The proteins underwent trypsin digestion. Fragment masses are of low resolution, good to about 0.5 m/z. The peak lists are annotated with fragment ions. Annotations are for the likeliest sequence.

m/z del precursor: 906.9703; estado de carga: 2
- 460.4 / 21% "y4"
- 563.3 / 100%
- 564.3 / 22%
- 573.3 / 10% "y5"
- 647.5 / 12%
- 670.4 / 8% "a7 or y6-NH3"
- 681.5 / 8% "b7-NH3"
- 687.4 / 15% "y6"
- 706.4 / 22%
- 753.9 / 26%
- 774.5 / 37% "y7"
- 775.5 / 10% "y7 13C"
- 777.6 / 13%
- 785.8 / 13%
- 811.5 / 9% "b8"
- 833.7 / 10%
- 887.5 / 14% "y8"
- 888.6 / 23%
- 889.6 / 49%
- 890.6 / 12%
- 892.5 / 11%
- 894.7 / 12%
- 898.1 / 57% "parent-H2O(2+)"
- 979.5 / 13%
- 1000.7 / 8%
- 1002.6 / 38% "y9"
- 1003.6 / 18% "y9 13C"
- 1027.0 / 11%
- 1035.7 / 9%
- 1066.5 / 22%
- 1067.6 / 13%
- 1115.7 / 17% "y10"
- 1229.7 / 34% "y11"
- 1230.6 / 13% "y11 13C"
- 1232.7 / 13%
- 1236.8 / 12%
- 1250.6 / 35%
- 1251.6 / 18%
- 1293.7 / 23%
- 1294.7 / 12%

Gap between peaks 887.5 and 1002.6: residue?
The residue mass of aspartate (D) is 115.0, which matches the gap of 115.1.

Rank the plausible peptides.
LEGGNLNLDLSNINNGR
Confidence: 0.90

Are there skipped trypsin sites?
It has none.

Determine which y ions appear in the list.
y4, y5, y6, y7, y8, y9, y10 and y11.